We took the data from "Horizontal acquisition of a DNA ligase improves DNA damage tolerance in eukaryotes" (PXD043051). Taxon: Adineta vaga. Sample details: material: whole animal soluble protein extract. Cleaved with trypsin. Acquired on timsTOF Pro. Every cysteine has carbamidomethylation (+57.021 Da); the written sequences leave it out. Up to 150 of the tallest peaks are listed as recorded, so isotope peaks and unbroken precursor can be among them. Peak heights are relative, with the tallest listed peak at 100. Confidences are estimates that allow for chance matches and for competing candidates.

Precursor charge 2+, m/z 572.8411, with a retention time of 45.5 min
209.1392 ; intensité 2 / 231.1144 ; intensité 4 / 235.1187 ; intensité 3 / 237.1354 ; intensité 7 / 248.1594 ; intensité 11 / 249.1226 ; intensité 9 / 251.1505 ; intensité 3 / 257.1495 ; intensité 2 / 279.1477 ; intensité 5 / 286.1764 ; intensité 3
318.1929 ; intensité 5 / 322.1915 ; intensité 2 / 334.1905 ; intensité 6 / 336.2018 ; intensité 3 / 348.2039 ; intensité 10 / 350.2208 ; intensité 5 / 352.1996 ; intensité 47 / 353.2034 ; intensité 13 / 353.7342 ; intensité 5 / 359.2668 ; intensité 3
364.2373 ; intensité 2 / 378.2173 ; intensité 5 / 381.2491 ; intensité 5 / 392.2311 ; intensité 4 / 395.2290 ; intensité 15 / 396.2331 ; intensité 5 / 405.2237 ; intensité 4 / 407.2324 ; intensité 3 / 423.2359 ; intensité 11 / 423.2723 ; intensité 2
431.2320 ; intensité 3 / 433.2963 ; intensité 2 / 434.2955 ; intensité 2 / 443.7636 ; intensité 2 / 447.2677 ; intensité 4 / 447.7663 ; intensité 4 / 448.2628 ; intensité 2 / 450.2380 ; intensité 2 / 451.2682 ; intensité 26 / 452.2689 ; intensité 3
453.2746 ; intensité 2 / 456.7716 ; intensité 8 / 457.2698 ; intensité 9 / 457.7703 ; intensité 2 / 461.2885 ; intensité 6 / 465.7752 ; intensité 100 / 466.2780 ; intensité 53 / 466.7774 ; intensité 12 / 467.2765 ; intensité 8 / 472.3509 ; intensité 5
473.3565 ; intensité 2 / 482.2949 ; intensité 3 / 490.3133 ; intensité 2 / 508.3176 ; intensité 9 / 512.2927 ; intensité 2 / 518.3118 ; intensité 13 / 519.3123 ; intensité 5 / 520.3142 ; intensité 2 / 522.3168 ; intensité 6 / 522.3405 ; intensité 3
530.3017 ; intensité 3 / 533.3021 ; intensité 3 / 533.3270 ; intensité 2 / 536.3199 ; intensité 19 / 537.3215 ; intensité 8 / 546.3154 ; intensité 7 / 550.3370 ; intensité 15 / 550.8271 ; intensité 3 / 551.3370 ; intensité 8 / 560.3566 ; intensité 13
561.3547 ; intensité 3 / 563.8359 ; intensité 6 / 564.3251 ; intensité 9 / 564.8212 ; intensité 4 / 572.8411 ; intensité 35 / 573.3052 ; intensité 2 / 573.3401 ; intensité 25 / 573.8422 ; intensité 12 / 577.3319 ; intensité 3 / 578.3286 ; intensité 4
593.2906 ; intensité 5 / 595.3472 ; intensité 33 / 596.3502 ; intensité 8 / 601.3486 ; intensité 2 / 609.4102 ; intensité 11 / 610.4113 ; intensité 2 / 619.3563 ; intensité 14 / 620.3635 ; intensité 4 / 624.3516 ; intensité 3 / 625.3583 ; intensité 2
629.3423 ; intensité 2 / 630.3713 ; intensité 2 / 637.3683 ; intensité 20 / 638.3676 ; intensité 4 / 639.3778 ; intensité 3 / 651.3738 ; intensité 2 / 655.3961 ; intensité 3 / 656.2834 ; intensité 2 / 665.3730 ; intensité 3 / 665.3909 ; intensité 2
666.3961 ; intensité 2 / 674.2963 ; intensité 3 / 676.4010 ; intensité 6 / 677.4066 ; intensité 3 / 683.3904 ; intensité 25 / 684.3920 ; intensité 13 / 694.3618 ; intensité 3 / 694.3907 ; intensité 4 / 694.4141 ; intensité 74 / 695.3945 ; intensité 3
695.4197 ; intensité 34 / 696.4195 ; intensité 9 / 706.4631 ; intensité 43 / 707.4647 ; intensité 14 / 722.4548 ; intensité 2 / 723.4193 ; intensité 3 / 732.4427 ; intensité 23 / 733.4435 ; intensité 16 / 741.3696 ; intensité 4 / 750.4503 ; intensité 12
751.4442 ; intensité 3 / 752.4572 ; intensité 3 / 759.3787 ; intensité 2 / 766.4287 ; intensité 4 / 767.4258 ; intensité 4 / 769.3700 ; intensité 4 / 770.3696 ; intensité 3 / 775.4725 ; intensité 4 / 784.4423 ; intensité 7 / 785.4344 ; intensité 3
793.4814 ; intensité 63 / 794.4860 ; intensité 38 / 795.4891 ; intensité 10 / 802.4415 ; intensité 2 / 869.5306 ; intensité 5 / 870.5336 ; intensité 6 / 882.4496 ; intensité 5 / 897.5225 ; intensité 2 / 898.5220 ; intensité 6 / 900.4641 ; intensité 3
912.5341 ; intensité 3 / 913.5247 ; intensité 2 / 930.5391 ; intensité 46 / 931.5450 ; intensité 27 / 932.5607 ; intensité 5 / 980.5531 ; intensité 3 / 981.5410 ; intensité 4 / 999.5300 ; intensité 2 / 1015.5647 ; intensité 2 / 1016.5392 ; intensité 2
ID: TIHVVSLFTK
Chance of being right: 0.99
Modified residues: none
Formula: C54H89N13O14
Calculated mass: 1143.6652 Da
Bond coverage: 8 of 9
Neutral mass: 1143.668 Da
Peak assignments:
- 209.1392: int(HV-CO)
- 231.1144: int(FT-H2O)
- 237.1354: int(HV)
- 248.1594: y2
- 249.1226: int(FT)
- 251.1505: int(IH)
- 286.1764: int(VVS)
- 334.1905: b3-H2O
- 336.2018: int(HVV)
- 350.2208: int(IHV)
- 352.1996: b3
- 353.2034: b3 13C
- 395.2290: y3
- 396.2331: y3 13C
- 423.2359: int(HVVS)
- 423.2723: a4
- 451.2682: b4
- 452.2689: b4 13C
- 456.7716: y8-H2O^2+
- 457.2698: y8-H2O^2+ 13C
- 457.7703: y8-H2O^2+ 13C2
- 465.7752: y8^2+
- 466.2780: y8^2+ 13C
- 466.7774: y8^2+ 13C2
- 467.2765: y8^2+ 13C3
- 508.3176: y4
- 522.3168: y9^2+
- 522.3405: a5
- 550.3370: b5
- 551.3370: b5 13C
- 563.8359: p-H2O^2+
- 564.3251: p-NH3^2+
- 572.8411: p^2+
- 573.3401: p^2+ 13C
- 573.8422: p^2+ 13C2
- 577.3319: y5-H2O
- 595.3472: y5
- 596.3502: y5 13C
- 619.3563: b6-H2O
- 620.3635: b6-H2O 13C
- 637.3683: b6
- 638.3676: b6 13C
- 676.4010: y6-H2O
- 677.4066: y6-H2O 13C
- 694.4141: y6
- 695.4197: y6 13C
- 696.4195: y6 13C2
- 722.4548: a7
- 732.4427: b7-H2O
- 733.4435: b7-H2O 13C
- 750.4503: b7
- 775.4725: y7-H2O
- 793.4814: y7
- 794.4860: y7 13C
- 795.4891: y7 13C2
- 869.5306: a8
- 897.5225: b8
- 912.5341: y8-H2O
- 913.5247: y8-NH3
- 930.5391: y8
- 931.5450: y8 13C
- 980.5531: b9-H2O